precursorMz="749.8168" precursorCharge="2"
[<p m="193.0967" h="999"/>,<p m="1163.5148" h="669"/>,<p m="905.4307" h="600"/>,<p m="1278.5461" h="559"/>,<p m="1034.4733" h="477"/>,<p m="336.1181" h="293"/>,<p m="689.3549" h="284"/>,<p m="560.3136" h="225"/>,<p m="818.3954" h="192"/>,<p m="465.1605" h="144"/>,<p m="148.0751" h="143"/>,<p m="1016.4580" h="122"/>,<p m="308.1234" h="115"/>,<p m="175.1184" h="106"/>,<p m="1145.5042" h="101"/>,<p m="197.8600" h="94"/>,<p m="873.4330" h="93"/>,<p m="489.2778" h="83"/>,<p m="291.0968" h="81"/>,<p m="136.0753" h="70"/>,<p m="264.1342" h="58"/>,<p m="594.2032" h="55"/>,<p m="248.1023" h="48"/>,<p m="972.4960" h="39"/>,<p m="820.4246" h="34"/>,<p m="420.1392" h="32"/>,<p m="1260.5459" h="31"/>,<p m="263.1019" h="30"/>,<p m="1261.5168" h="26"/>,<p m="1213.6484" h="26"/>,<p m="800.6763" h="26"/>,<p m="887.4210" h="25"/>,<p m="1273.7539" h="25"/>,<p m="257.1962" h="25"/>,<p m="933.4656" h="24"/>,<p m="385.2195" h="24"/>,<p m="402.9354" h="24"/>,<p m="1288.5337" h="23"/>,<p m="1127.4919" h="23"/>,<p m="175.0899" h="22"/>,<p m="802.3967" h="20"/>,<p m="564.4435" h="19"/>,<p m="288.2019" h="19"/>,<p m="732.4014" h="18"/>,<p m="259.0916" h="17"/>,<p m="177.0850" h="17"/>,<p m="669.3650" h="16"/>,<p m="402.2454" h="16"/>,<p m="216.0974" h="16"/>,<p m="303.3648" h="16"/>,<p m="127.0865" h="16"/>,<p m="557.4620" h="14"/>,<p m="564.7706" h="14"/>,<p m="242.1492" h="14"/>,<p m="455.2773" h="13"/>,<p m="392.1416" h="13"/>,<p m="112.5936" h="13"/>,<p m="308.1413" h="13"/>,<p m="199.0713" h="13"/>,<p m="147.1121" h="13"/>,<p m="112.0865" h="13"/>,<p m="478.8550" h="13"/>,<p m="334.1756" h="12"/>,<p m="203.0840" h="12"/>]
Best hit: (+57.02)-YDEESEEASNLR
Confidence: likely, 80%
Precursor neutral mass: 1497.619 Da
Ions assigned:
y1	175.1184
y2	288.2019
y3	402.2454
y4	489.2778
y5	560.3136
y6	689.3549
y7	818.3954
y8	905.4307
y9	1034.4733
y10	1163.5148
y11	1278.5461
b2	336.1181
b3	465.1605
b4	594.2032
y3-NH3	385.2195
y8-H2O	887.4210
y9-H2O	1016.4580
y10-H2O	1145.5042
y11-NH3	1261.5168
a1	193.0967
a2	308.1234
internal-EE	259.0916
immonium R-NH3	112.0865
immonium Y	136.0753

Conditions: The sample comes from Schistosoma mansoni. Reanalysis of shotgun proteomics data from dissected esophageal fragments of adult Schistosoma mansoni worms, aimed at characterising esophageal gland proteins (such as MEG proteins) as potential vaccine antigens. The original design compared esophageal fragments with the posterior male body as a reference proteome. Sample details: material: esophageal fragment of adult worm; time: adult, 45 days after mouse infection. Protein digestion was performed with trypsin. The mass spectrometer used for acquisition was Q Exactive HF.